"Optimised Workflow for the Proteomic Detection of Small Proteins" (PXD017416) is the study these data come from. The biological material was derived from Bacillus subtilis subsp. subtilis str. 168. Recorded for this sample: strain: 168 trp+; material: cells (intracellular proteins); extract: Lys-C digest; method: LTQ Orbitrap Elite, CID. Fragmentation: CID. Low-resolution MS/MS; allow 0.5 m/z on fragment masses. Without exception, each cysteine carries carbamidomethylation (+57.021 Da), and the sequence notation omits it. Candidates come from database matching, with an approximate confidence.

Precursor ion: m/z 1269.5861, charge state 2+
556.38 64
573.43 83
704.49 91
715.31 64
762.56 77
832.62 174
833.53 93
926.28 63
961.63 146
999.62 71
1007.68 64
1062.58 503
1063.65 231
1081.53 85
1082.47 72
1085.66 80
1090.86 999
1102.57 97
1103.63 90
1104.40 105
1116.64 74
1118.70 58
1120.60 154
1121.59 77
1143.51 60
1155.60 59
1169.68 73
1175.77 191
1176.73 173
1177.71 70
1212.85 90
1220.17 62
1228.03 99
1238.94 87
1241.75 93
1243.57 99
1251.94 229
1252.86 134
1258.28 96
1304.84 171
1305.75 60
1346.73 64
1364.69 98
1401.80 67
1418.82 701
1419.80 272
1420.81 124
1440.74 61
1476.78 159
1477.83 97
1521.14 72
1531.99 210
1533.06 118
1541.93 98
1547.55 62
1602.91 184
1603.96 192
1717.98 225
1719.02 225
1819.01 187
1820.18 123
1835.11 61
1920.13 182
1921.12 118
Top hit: NDEPYTTDAINEITEQMNQLAK
How sure: confident, 99%
Molecular formula: C106H168N28O42S; Precursor error: -0.6 ppm; Share of listed intensity explained: 73%; Backbone bonds with an ion: 15 of 21; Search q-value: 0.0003; Protein match: Uncharacterized protein YpbS (ypbS, P54160); Protein's organism: Bacillus subtilis; Precursor neutral mass: 2537.158 Da; Residues whose order the peaks leave open: D2-E3, P4-Y5, N18-K22
What each peak is:
556.38 y5-NH3
573.43 y5
704.49 y6
832.62 y7
833.53 y7 M+1
961.63 y8
1007.68 b9
1062.58 y9
1063.65 y9 M+1
1090.86 y19++
1102.57 b10-H2O
1120.60 b10
1121.59 b10 M+1
1175.77 y10
1176.73 y10 M+1
1212.85 y21++
1304.84 y11
1305.75 y11 M+1
1346.73 b12-NH3
1401.80 y12-NH3
1418.82 y12
1419.80 y12 M+1
1476.78 b13
1477.83 b13 M+1
1531.99 y13
1533.06 y13 M+1
1602.91 y14
1603.96 y14 M+1
1717.98 y15
1719.02 y15 M+1
1819.01 y16
1820.18 y16 M+1
1835.11 b16
1920.13 y17
1921.12 y17 M+1